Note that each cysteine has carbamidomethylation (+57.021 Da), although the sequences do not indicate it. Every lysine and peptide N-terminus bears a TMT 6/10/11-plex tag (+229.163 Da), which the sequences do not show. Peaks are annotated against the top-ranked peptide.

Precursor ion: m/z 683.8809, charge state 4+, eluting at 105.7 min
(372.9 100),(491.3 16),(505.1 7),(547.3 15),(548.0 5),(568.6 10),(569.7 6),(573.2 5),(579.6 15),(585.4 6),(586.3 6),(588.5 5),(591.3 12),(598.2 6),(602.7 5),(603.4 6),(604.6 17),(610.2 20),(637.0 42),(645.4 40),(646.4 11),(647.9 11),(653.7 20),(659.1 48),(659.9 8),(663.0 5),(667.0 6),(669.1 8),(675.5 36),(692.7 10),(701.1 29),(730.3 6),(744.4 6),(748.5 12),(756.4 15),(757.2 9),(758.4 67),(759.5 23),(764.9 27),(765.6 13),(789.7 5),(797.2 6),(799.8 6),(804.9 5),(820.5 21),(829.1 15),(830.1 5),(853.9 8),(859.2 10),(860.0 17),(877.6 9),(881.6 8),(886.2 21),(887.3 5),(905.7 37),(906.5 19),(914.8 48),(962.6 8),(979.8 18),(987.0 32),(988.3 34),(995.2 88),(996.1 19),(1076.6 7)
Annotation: 744.4 [y4], 372.9 [y4(2+)], 568.6 [y7(2+)], 637.0 [y8(2+)], 701.1 [y9(2+)], 764.9 [y10(2+)], 829.1 [y11(2+)], 886.2 [y12(2+)], 591.3 [y12(3+)], 914.8 [y13(2+)], 610.2 [y13(3+)], 988.3 [y14(2+)], 659.1 [y14(3+)], 491.3 [b2], 588.5 [b3], 758.4 [b5], 962.6 [b7], 1076.6 [b8], 667.0 [b10(2+)], 995.2 [b15(2+)], 645.4 [b4 or y3], 905.7 [b6 or y13-H2O(2+)], 759.5 [b5 13C]
Call: NFPGIFGNQQQHYLDVIKR, secure
Modified residues: only the fixed ones; Calculated mass: 2731.4964 Da; Error: -0.7 ppm; Bonds covered: 11 of 18; Source protein: Importin-5 (IPO5, O00410); Location: 157-175; Species: Homo sapiens; Cleavage: one end was not made by the enzyme; Order not fixed by the main ion series: N1-F2, G4-I5, Y13-D15, V16-R19

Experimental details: The sample analysed here came from Homo sapiens. Experimental condition: fraction: 5. The protease used was trypsin. Spectra were acquired by CID fragmentation; the instrument was Orbitrap Fusion Lumos. Fragments were measured at unit resolution, so match them within 0.5 m/z.